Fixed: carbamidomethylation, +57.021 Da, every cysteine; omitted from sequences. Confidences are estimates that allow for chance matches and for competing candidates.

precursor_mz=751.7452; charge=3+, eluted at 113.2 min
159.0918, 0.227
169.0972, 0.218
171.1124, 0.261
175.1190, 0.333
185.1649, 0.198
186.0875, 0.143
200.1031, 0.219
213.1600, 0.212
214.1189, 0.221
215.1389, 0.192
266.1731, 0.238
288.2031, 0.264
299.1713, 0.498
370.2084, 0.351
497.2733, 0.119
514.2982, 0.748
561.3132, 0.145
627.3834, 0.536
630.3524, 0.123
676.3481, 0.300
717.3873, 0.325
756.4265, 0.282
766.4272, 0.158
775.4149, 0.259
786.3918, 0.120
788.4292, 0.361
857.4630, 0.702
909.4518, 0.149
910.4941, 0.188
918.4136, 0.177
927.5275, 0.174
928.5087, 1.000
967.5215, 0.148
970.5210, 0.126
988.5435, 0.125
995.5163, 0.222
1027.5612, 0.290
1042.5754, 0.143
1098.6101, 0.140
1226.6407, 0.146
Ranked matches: {"VAQAPLWGFGQAVATELPELR": "highly likely, 90%"}
Chemical formula: C104H161N27O29
Error: +8.2 ppm
Intensity explained: 62%
Backbone bonds with an ion: 14 of 20
From protein: Polyketide synthase type I (MXAN_4298, Q1D4F0)
Taxon: Myxococcus xanthus
Precursor neutral mass: 2252.214 Da
Stretches of unproven order: V1-A2, P5-W7, G8-F9, G10-Q11, P18-E19
Peak annotations:
159.0918, 0.227 = imm(W)
169.0972, 0.218 = int(AP)
171.1124, 0.261 = b2
175.1190, 0.333 = y1
185.1649, 0.198 = ?
186.0875, 0.143 = int(GQ)
200.1031, 0.219 = int(AQ)
213.1600, 0.212 = ?
214.1189, 0.221 = ?
215.1389, 0.192 = ?
266.1731, 0.238 = ?
288.2031, 0.264 = y2
299.1713, 0.498 = b3
370.2084, 0.351 = b4
497.2733, 0.119 = y4-NH3
514.2982, 0.748 = y4
561.3132, 0.145 = ?
627.3834, 0.536 = y5
630.3524, 0.123 = ?
676.3481, 0.300 = ?
717.3873, 0.325 = ?
756.4265, 0.282 = y6
766.4272, 0.158 = b7
775.4149, 0.259 = ?
786.3918, 0.120 = ?
788.4292, 0.361 = ?
857.4630, 0.702 = y7
909.4518, 0.149 = ?
910.4941, 0.188 = y8-H2O
918.4136, 0.177 = ?
927.5275, 0.174 = ?
928.5087, 1.000 = y8
967.5215, 0.148 = ?
970.5210, 0.126 = b9
988.5435, 0.125 = ?
995.5163, 0.222 = ?
1027.5612, 0.290 = ?
1042.5754, 0.143 = ?
1098.6101, 0.140 = y10
1226.6407, 0.146 = b12
Probable co-eluting peptide: AAALDAVVALDADASLASAEAALR [z=3] - b3 214.1189, y6 630.3524, y7 717.3873, y8 788.4292, y10 988.5435

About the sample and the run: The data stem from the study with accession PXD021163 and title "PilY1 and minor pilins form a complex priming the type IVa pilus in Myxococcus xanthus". The sample analysed here came from Myxococcus xanthus DK 1622. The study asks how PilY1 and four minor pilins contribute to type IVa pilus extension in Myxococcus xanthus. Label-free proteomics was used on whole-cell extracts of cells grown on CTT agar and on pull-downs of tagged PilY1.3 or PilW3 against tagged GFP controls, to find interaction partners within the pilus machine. Cleaved with trypsin. Instrument of acquisition: Q Exactive.